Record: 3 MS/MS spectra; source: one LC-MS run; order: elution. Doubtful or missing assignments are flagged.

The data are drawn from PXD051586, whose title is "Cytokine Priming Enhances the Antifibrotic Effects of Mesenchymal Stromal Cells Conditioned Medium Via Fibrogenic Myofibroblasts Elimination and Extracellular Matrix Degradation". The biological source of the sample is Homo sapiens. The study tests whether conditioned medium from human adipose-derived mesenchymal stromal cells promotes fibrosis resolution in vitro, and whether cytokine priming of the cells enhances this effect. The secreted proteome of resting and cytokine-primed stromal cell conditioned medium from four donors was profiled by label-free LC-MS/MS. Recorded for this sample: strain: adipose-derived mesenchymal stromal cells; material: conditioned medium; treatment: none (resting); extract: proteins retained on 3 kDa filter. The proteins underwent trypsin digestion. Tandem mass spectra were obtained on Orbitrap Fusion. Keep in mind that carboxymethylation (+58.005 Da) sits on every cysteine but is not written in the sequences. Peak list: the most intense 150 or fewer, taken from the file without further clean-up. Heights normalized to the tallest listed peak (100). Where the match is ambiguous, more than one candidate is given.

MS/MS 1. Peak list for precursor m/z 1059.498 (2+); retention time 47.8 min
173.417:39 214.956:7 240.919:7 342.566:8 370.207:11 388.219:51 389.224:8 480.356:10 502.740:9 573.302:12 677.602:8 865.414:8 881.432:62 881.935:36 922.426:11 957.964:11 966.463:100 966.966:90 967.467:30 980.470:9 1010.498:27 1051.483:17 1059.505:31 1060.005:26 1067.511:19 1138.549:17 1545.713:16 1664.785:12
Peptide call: GEP(ox)GPPGPAGFAGPPGADGQP(ox)GAK, very low, 35%
Fragment ions:
966.463 y22 2+
966.966 y22 2+ M+1
881.432 y20 2+
388.219 y4
881.935 y20 2+ M+1
1059.505 precursor 2+
967.467 y22 2+ M+2
1010.498 y11
1060.005 precursor 2+ M+1
1067.511 y12
1138.549 y13
1051.483 b12
1545.713 b18
573.302 y6
1664.785 y19
370.207 y4-H2O
957.964 y22-NH3 2+
389.224 y4 M+1

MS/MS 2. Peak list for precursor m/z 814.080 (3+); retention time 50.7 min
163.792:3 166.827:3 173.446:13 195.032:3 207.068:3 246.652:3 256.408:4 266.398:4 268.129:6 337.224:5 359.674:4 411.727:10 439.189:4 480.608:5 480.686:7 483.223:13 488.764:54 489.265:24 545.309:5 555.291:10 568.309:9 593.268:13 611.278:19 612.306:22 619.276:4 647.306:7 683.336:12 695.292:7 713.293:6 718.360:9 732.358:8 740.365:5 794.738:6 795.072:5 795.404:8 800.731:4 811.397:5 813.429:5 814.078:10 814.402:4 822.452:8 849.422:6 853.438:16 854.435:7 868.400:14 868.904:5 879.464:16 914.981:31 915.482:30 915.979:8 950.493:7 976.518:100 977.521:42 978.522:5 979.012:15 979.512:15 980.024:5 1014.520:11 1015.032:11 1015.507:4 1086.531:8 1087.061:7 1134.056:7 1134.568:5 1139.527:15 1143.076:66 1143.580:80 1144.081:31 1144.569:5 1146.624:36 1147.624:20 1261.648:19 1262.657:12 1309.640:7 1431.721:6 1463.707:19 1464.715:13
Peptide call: unidentified

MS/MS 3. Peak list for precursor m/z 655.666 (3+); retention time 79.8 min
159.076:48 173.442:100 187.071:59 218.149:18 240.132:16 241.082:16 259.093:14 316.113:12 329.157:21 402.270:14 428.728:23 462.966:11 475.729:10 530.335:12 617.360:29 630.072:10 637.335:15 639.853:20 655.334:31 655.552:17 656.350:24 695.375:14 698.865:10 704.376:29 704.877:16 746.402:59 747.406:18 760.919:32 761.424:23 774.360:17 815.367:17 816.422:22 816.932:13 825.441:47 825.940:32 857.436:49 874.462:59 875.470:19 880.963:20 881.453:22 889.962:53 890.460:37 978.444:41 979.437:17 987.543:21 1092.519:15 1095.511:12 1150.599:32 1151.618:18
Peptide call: GEEELQ(deam)KYIQESQALAK, very high, 99%
Molecular formula: C85H137N21O32; From protein: Alpha-fetoprotein (AFP, P02771); Organism: Homo sapiens; Order not shown by the fragments: G1-E2, A14-L15, A16-K17
Fragment ions:
746.402 y7
187.071 b2
874.462 y8
889.962 y15 2+
857.436 y8-NH3
159.076 a2
825.441 y14 2+
978.444 b8
890.460 y15 2+ M+1
1150.599 y10
760.919 y13 2+
825.940 y14 2+ M+1
617.360 y6
704.376 y12 2+
761.424 y13 2+ M+1
428.728 y8-H2O 2+
881.453 y15-NH3 2+
816.422 y14-H2O 2+
987.543 y9
880.963 y15-H2O 2+
639.853 y11 2+
875.470 y8 M+1
218.149 y2
747.406 y7 M+1
815.367 b7
704.877 y12 2+ M+1
241.082 int(EE-H2O)
402.270 y4
695.375 y12-H2O 2+
259.093 int(EE)
316.113 b3
530.335 y5